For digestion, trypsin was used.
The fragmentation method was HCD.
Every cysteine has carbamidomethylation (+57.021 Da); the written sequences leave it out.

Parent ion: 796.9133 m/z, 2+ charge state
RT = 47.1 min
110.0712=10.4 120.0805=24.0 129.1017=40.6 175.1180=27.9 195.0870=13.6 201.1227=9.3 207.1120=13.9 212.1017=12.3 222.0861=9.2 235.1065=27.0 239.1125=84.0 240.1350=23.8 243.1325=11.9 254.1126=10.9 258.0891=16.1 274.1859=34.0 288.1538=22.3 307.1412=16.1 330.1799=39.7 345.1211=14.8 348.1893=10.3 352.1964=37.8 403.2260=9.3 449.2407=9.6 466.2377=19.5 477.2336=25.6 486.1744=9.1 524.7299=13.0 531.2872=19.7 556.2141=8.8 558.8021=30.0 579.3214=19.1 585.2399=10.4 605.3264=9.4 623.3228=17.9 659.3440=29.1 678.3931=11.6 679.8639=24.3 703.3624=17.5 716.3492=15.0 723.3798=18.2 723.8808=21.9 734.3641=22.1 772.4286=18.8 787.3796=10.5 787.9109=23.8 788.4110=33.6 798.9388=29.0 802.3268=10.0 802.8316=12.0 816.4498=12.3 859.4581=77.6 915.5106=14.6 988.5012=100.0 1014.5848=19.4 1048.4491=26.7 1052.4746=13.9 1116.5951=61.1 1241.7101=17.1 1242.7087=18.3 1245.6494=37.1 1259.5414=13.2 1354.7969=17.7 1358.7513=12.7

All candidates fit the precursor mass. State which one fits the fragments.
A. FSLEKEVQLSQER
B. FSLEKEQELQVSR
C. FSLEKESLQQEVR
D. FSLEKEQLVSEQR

Choice C (FSLEKESLQQEVR).

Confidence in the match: 0.99
Identified fragments:
120.0805	immonium F
175.1180	y1
201.1227	internal SL
207.1120	a2
235.1065	b2
243.1325	internal LE
274.1859	y2
330.1799	b3-H2O
348.1893	b3
403.2260	y3
449.2407	a4
477.2336	b4
531.2872	y4
558.8021	y9²⁺
605.3264	b5
623.3228	y10²⁺
659.3440	y5
679.8639	y11²⁺
723.3798	y12²⁺
723.8808	y12²⁺ M+1
734.3641	b6
772.4286	y6
787.9109	precursor-H2O²⁺
788.4110	precursor-H2O²⁺ M+1
859.4581	y7
988.5012	y8
1116.5951	y9